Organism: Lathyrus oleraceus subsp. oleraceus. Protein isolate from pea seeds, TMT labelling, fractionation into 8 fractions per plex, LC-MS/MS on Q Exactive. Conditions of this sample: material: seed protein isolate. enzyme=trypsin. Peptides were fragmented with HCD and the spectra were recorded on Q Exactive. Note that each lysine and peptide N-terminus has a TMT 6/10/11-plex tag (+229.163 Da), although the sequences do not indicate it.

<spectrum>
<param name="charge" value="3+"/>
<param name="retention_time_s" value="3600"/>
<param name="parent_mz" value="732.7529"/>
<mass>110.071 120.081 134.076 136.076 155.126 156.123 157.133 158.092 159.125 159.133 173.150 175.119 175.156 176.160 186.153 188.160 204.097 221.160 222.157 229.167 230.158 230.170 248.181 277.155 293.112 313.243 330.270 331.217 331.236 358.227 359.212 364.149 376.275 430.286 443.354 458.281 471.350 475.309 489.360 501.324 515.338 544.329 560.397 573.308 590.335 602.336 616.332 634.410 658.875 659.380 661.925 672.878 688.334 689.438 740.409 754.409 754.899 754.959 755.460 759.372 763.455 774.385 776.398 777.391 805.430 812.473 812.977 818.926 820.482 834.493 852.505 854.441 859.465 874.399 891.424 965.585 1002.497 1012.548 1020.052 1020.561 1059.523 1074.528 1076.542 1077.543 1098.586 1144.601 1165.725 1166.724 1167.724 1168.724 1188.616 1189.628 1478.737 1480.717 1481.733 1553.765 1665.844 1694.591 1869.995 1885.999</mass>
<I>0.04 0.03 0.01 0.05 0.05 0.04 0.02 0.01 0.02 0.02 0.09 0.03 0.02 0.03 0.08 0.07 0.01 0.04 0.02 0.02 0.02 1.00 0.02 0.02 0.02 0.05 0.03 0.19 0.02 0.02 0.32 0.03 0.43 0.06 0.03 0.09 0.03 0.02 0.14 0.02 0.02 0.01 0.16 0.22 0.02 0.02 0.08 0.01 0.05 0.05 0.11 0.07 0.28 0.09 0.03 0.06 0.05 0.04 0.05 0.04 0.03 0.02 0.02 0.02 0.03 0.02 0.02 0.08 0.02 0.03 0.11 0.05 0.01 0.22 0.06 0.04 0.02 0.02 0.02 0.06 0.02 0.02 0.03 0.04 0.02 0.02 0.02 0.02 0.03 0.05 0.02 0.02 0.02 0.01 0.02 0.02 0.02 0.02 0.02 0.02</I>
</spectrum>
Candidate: EVDDADKLYEAIK - 0.99
Modified residues: only the fixed ones
Elemental formula: C90[13C]12H165N18[15N]3O31
Monoisotopic mass: 2195.2294 Da
Error: +3.4 ppm
Matched intensity: 69%
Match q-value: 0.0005
Observed mass: 2195.237 Da
Order not shown by the fragments: none
Marked peaks: [(136.076, "Imm-Y"), (230.170, "cleaved tag"), (277.155, "int. LY"), (293.112, "int. YE"), (331.217, "a_1"), (359.212, "b_1"), (364.149, "int. YEA"), (376.275, "y_1"), (430.286, "a_2"), (458.281, "b_2"), (471.350, "y_2-H2O"), (489.360, "y_2"), (544.329, "int. ADK"), (560.397, "y_3"), (573.308, "b_3"), (616.332, "b_7++"), (634.410, "int. KLY"), (661.925, "y_7++"), (672.878, "b_8++"), (688.334, "b_4"), (689.438, "y_4"), (754.409, "b_9++"), (754.959, "y_9++"), (755.460, "y_9++ M+1"), (759.372, "b_5"), (763.455, "int. KLYE"), (812.473, "y_10++"), (812.977, "y_10++ M+1"), (818.926, "b_10++"), (834.493, "y_5-H2O"), (852.505, "y_5"), (854.441, "b_11++"), (874.399, "b_6"), (965.585, "y_6")]